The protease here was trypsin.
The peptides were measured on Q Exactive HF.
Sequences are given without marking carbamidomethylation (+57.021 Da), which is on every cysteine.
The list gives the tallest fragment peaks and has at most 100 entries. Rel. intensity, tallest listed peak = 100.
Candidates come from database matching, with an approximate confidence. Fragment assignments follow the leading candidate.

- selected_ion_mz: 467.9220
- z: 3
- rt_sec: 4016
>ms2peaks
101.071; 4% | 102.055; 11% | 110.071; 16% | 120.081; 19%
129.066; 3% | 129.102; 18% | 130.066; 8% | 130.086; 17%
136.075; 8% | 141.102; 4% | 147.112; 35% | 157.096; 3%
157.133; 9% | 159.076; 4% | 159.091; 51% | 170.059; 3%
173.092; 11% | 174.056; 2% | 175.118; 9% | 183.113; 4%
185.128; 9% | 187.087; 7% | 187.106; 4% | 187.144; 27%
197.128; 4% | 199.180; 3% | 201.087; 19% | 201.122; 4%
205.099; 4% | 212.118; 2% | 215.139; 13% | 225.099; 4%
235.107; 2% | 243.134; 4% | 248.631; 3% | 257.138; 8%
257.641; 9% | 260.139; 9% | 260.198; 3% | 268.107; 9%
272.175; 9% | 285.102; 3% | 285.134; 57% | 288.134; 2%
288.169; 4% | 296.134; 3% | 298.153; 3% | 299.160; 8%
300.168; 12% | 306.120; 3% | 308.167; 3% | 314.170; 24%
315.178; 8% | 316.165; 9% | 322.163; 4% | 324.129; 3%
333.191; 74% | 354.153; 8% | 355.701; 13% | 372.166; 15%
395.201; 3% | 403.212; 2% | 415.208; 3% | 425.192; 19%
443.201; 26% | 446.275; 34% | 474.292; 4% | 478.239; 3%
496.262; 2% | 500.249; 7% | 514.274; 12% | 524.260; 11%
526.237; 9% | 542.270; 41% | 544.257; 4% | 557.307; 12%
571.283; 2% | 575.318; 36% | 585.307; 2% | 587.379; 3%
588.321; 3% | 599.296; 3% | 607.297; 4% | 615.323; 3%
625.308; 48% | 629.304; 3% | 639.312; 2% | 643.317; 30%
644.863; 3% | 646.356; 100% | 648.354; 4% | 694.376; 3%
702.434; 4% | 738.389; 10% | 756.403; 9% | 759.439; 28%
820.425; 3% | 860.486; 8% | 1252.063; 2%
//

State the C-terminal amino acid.
Lysine, written K.

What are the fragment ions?
147.112 [y1 +K] | 333.191 [y2 +W] | 446.275 [y3 +I] | 575.318 [y4 +E] | 646.356 [y5 +A] | 759.439 [y6 +L] | 860.486 [y7 +T] | 285.134 [b2 +FH] | 372.166 [b3 +S] | 443.201 [b4 +A] | 542.270 [b5 +V] | 643.317 [b6 +T] | 322.163 [b6^2] | 756.403 [b7 +L] | 129.102 [y1-18] | 130.086 [y1-17] | 316.165 [y2-17] | 557.307 [y4-18] | 354.153 [b3-18] | 425.192 [b4-18] | 524.260 [b5-18] | 625.308 [b6-18] | 738.389 [b7-18] | 257.138 [a2] | 415.208 [a4] | 514.274 [a5] | 615.323 [a6] | 157.133 [int LA-28] | 159.076 [int SA] | 173.092 [int AE-28] | 183.113 [int VT-18] | 185.128 [int LA] | 187.144 [int TL-28] | 197.128 [int TL-18] | 201.087 [int AE] | 201.122 [int VT] | 215.139 [int TL] | 225.099 [int HS] | 243.134 [int EI] | 272.175 [int IW-28] | 296.134 [int HSA] | 300.168 [int IW] | 314.170 [int LAE] | 395.201 [int HSAV] | 500.249 [int AEIW] | 102.055 [imm. E] | 110.071 [imm. H] | 120.081 [imm. F] | 159.091 [imm. W]

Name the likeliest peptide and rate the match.
FHSAVTLAEIWK
Conf.: 0.99
Runners-up: none